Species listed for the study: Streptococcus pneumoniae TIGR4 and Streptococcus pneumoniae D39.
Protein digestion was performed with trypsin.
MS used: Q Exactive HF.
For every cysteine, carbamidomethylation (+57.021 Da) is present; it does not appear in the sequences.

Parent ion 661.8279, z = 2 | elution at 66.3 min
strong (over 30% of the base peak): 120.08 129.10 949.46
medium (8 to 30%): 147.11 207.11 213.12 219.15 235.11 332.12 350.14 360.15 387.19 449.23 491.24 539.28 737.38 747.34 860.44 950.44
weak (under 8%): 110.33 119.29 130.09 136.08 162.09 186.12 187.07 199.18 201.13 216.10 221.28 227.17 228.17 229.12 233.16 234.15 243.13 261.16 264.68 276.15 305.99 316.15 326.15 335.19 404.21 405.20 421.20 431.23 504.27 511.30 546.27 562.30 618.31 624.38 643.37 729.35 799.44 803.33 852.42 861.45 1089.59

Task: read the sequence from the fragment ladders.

The 2+ precursor at m/z 661.8279 corresponds to a neutral mass of 1321.641 Da.

y series, reading in from the C-terminus, initial value water plus a proton (19.018):
y1 147.11: +128.09 = K
y2 276.15: +129.04 = E
y3 405.20: +129.05 = E
y4 504.27: +99.07 = V
y5 618.31: +114.04 = N
y6 747.34: +129.03 = E
y7 860.44: +113.10 = L/I
The whole peptide (MH+) lies 462.21 above the last y ion, matching a gap, left open

b ladder as read from the N-terminus, with a proton (1.007) as the base:
b2 235.11: +234.10 = perhaps A + Y, or F + S, or H + P (order unknown)
b3 350.14: +115.03 = D

Between the cleavages of b 350.14 and y 860.44, by the precursor mass: 113.08 = L/I

Together the steps give (234.10 Da)DLLENVEEK, with each open stretch written as its mass. Any L could be I.

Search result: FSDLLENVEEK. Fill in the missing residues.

FS weighs 234.100, for the gap of 234.10.
Total: 1321.640 Da calculated, 1321.641 Da from the precursor.

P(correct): 99%
Ions assigned:
m/z 147.11: y1
m/z 276.15: y2
m/z 405.20: y3
m/z 504.27: y4
m/z 618.31: y5
m/z 747.34: y6
m/z 860.44: y7
m/z 235.11: b2
m/z 350.14: b3
m/z 129.10: y1-H2O
m/z 130.09: y1-NH3
m/z 387.19: y3-H2O
m/z 729.35: y6-H2O
m/z 332.12: b3-H2O
m/z 207.11: a2
m/z 316.15: internal SDL
m/z 120.08: imm F